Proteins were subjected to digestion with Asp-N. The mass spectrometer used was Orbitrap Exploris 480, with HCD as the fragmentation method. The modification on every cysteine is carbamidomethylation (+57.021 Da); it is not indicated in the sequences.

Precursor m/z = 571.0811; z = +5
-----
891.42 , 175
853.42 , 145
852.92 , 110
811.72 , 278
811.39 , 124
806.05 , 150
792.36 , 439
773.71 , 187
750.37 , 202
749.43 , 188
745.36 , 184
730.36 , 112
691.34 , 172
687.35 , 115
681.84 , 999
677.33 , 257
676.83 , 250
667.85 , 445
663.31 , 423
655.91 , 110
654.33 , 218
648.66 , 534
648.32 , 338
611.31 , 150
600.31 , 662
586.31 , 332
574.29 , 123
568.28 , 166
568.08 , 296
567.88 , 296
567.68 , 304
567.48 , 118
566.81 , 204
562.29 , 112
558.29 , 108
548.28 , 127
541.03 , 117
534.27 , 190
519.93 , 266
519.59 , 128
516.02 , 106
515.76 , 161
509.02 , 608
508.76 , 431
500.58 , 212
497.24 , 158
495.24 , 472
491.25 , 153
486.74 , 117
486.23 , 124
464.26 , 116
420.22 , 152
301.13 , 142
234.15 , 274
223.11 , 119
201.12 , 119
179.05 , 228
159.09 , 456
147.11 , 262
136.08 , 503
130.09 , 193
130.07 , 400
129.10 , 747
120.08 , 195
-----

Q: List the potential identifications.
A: DSNSRRATTPLYHGFKEVEENWSK
Match probability: 99%
Also possible: none in contention

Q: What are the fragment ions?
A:
| m/z | ion |
|---|---|
| 120.08 | imm. F |
| 129.10 | y1-H2O |
| 130.09 | y1-NH3 |
| 136.08 | imm. Y |
| 147.11 | y1 |
| 159.09 | imm. W |
| 234.15 | y2 |
| 301.13 | YH internal |
| 420.22 | y3 |
| 486.23 | b9-H2O²⁺ |
| 495.24 | b9²⁺ |
| 497.24 | y12³⁺ |
| 500.58 | b13³⁺ |
| 519.59 | b14³⁺ |
| 534.27 | y4 |
| 567.48 | precursor-H2O⁵⁺ |
| 567.68 | precursor-NH3⁵⁺ |
| 567.88 | precursor-NH3⁵⁺ isotope |
| 568.08 | precursor-NH3⁵⁺ 2nd isotope |
| 568.28 | precursor-NH3⁵⁺ 3rd isotope |
| 600.31 | b11²⁺ |
| 611.31 | b16³⁺ |
| 648.32 | y10²⁺ |
| 654.33 | b17³⁺ |
| 663.31 | y5 |
| 676.83 | y11²⁺ |
| 677.33 | y11²⁺ isotope |
| 681.84 | b12²⁺ |
| 687.35 | b18³⁺ |
| 730.36 | b19³⁺ |
| 745.36 | y12²⁺ |
| 750.37 | b13²⁺ |
| 792.36 | y6 |
| 811.39 | b21³⁺ |
| 811.72 | b21³⁺ isotope |
| 891.42 | y7 |